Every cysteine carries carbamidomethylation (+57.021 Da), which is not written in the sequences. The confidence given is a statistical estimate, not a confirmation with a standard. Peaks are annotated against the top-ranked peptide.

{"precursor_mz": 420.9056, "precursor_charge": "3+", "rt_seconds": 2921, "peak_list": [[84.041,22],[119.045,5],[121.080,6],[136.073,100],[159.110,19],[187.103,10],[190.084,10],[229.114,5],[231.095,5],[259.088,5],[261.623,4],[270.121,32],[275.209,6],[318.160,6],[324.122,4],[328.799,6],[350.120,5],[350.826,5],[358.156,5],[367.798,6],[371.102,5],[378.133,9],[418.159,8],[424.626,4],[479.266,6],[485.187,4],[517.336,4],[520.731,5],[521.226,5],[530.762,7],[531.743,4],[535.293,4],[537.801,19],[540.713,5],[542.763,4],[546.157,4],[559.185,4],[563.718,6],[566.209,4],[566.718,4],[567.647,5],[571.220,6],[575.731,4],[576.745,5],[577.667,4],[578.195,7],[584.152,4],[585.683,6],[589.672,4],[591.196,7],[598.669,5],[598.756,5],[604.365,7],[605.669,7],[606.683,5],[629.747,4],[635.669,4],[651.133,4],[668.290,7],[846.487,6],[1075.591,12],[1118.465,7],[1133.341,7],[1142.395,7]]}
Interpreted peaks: 159.110 (a2); 275.209 (y2); 479.266 (y8-H2O^2+); 517.336 (y4); 537.801 (y9^2+); 604.365 (y5); 846.487 (y7)
Proposed peptide: SVVEEISEIKK (fairly high)
Intensity explained: 13%
Bond coverage: 5 of 10
From protein: FeS assembly protein SufB (CPM_0641, A0A1N5TRN9)
Species: Cuniculiplasma divulgatum
Stretches of unproven order: S1-V2, V3-E4, E5-I6, E8-I9

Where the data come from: The sample was obtained from Cuniculiplasma divulgatum. Conditions of this sample: strain: S5 (JCM 30642T); material: cells; medium: modified DSMZ medium 88. Digestion of the proteins employed trypsin.